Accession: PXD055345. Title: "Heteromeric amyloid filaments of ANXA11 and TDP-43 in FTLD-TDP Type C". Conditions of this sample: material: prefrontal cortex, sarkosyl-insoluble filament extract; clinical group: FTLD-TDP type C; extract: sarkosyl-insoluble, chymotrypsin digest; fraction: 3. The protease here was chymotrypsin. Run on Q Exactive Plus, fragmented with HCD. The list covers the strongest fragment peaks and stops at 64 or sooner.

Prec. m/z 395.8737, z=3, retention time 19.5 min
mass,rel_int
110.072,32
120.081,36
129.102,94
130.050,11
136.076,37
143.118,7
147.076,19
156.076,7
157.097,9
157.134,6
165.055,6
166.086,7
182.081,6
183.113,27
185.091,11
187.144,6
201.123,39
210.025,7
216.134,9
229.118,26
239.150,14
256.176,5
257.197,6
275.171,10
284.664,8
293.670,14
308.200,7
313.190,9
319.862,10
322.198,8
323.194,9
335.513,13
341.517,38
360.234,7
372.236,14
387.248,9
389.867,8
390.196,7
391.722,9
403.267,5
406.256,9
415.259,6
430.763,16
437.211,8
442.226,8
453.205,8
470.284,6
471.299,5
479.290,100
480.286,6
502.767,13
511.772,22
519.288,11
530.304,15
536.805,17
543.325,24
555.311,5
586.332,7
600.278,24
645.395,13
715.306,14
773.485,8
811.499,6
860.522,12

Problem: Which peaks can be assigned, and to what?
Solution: b2-NH3++ (120.081); Imm-Y (136.076); y1+ (182.081); b2-NH3+ (239.150); b2+ (256.176); b5-H2O++ (284.664); b5++ (293.670); int(RSK) (372.236); precursor-H2O+++ (389.867); precursor-NH3+++ (390.196); y3+ (453.205); b8++ (502.767); b5+ (586.332); y4+ (600.278); y5+ (715.306)

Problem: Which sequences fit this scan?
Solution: VRSKDFRDY 99%

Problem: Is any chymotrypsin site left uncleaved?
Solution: 1, on the C-terminal side of F6.